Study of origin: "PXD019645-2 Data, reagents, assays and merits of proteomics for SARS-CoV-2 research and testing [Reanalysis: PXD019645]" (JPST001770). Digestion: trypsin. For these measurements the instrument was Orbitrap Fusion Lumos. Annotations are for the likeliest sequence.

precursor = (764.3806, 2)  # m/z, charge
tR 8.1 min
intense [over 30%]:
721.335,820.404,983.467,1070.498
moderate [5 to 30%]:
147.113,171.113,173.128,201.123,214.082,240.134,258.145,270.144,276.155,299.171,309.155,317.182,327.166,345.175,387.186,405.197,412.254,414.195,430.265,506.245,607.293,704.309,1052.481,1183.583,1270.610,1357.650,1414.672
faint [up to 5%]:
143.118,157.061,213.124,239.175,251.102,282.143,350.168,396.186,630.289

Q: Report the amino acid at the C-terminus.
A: Lysine, written K.

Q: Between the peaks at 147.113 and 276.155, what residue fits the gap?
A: Here the gap is 129.042, a match for glutamate (E) with its residue mass of 129.043.

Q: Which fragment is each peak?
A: {"y1": 147.113, "y2": 276.155, "y3": 405.197, "y4": 506.245, "y5": 607.293, "y6": 721.335, "y7": 820.404, "y8": 983.467, "y9": 1070.498, "y10": 1183.583, "y11": 1270.610, "y12": 1357.650, "y13": 1414.672, "b2": 171.113, "b3": 258.145, "b4": 345.175, "y3-H2O": 387.186, "y6-NH3": 704.309, "y9-H2O": 1052.481, "b3-H2O": 240.134, "b4-H2O": 327.166, "a2": 143.118, "a4": 317.182, "internal SL-CO": 173.128, "internal SL": 201.123, "internal SY": 251.102, "internal SYV": 350.168}

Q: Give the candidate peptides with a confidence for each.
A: IGSSLSYVNTTEEK 0.99

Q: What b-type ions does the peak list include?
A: b2, b3 and b4.

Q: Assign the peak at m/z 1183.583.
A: The signal at m/z 1183.583 is annotated y10: the last 10 residues (LSYVNTTEEK), charge 1+.

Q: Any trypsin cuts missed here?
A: None were missed.

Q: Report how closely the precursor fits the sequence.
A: Theory gives m/z 764.3805; the error is then +0.2 ppm.